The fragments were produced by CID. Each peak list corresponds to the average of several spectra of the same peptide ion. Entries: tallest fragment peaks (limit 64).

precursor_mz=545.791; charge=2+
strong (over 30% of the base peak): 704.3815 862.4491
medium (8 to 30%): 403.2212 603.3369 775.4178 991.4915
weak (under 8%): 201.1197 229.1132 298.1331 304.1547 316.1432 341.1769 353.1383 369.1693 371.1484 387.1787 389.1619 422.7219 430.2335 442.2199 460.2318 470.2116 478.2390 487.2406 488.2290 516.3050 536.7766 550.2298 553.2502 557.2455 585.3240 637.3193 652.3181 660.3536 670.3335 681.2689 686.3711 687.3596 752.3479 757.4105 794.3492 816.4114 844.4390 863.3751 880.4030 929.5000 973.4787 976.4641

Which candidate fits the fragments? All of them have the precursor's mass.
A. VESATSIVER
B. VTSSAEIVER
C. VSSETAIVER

It is A, VESATSIVER. How many b and y ions does each candidate match? 12 for A, 5 for B and 4 for C.

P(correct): 99%
Peak identities: 201.1197 -> a2; 229.1132 -> b2; 298.1331 -> b3-H2O; 304.1547 -> y2; 316.1432 -> b3; 369.1693 -> b4-H2O; 387.1787 -> b4; 389.1619 -> int ESAT; 403.2212 -> y3; 422.7219 -> y8-H2O++; 460.2318 -> a5; 470.2116 -> b5-H2O; 487.2406 -> y9-H2O++; 488.2290 -> b5; 516.3050 -> y4; 536.7766 -> parent-H2O++; 557.2455 -> b6-H2O; 585.3240 -> y5-H2O; 603.3369 -> y5; 670.3335 -> b7-H2O; 686.3711 -> y6-H2O; 687.3596 -> y6-NH3; 704.3815 -> y6; 757.4105 -> y7-H2O; 775.4178 -> y7; 844.4390 -> y8-H2O; 862.4491 -> y8; 973.4787 -> y9-H2O; 991.4915 -> y9